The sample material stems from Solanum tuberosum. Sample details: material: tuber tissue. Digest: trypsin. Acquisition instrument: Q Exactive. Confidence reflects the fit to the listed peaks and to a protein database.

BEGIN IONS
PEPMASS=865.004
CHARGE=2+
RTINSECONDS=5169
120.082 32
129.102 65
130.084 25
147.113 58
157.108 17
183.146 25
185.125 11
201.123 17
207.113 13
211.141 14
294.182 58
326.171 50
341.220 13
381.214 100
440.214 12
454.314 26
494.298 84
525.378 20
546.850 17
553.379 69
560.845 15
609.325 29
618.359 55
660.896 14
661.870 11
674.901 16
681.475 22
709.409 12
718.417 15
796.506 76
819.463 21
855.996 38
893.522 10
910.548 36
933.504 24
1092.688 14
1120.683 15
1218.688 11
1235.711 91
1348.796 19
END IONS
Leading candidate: RLALVKDNPLDISFK (99%)
Modified residues: none
Calculated mass: 1727.9934 Da
Bonds covered: 10 of 14
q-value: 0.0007
Order taken from the database: R1-L4, P9-L10
Fragment annotation: 147.113 [y1+], 294.182 [y2+], 381.214 [y3+], 494.298 [y4+], 609.325 [y5+], 819.463 [y7+], 933.504 [y8+], 454.314 [b4+], 553.379 [b5+], 681.475 [b6+], 796.506 [b7+], 910.548 [b8+], 1120.683 [b10+], 560.845 [b10++], 1235.711 [b11+], 618.359 [b11++], 1348.796 [b12+], 674.901 [b12++], 718.417 [b13++], 129.102 [y1-H2O+], 130.084 [y1-NH3+], 893.522 [b8-NH3+], 1218.688 [b11-NH3+], 709.409 [b13-H2O++], 1092.688 [a10+], 855.996 [precursor-H2O++], 201.123 [int(IS)], 326.171 [int(PLD)], 440.214 [int(DNPL)], 120.082 [imm F]